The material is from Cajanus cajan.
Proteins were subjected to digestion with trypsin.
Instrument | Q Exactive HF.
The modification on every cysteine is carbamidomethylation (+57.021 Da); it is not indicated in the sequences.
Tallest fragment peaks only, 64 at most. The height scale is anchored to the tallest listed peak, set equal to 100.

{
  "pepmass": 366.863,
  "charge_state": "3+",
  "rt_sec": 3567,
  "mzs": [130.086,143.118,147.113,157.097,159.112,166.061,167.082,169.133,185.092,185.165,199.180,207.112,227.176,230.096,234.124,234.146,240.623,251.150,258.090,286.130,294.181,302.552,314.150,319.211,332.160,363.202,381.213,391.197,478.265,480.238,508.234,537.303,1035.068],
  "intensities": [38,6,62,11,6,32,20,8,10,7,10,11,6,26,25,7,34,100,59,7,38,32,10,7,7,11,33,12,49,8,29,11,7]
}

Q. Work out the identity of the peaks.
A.
m/z 147.113: y1+
m/z 294.181: y2+
m/z 381.213: y3+
m/z 478.265: y4+
m/z 251.150: b2+
m/z 508.234: b4+
m/z 130.086: y1-NH3+
m/z 363.202: y3-H2O+
m/z 480.238: a4+
m/z 157.097: int. PS-CO
m/z 167.082: int. PS-H2O
m/z 185.092: int. PS
m/z 230.096: int. PC-CO
m/z 258.090: int. PC
m/z 314.150: int. PSF-H2O
m/z 332.160: int. PSF

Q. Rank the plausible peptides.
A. IHPCLPSFK
ID confidence: 0.99

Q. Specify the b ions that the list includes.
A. b2 and b4.

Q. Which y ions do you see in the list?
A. y1, y2, y3 and y4.

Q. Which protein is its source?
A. CBM20 domain-containing protein (KK1_008264, A0A151U892), residues 264 to 272.

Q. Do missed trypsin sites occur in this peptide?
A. None were missed.